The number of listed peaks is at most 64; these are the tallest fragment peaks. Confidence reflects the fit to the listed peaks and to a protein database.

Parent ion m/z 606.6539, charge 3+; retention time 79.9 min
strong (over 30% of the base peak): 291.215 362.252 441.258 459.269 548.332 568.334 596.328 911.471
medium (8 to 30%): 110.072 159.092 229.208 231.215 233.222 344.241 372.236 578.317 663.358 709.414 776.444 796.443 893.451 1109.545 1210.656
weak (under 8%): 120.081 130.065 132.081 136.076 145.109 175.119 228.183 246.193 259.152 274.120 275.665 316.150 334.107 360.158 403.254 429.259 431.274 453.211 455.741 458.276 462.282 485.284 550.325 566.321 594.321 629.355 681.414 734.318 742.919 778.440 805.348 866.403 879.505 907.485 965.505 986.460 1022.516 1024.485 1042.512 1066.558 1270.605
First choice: (+144.10)-GGLSHISDMIDWAK(+144.10)
Match confidence: 99%
Chemical formula: C75[13C]6H128N20[15N]2O23S
Calculated mass: 1816.9385 Da
Error: +0.7 ppm
Intensity explained: 78%
Measured neutral mass: 1816.940 Da
Annotated peaks:
110.072 imm H
145.109 tag ion
159.092 imm W
259.152 b2
291.215 y1
316.150 internal ISD
334.107 internal SDM
344.241 a3
360.158 internal DMI
362.252 y2
372.236 b3
431.274 a4
441.258 b4-H2O
453.211 internal HISD
459.269 b4
548.332 y3
568.334 a5
578.317 b5-H2O
596.328 b5
663.358 y4
681.414 a6
709.414 b6
776.444 y5
778.440 b7-H2O
796.443 b7
907.485 y6
911.471 b8
1022.516 y7
1042.512 b9
1109.545 y8

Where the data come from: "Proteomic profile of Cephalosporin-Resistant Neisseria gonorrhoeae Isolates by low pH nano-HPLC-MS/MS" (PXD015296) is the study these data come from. The sample was prepared from Neisseria gonorrhoeae. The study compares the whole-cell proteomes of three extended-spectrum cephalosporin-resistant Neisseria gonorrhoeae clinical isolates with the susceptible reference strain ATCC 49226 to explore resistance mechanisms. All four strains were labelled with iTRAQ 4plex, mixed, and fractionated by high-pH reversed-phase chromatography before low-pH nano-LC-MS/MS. Conditions of this sample: material: cells; medium: GC agar; time: 20 h growth; extract: whole-cell lysate, tryptic peptides; itraq channels: reference strain ATCC 49226 (114) and three cephalosporin-resistant clinical isolates (115, 116, 117). The digest was prepared with trypsin. Instrument for these spectra: Q Exactive.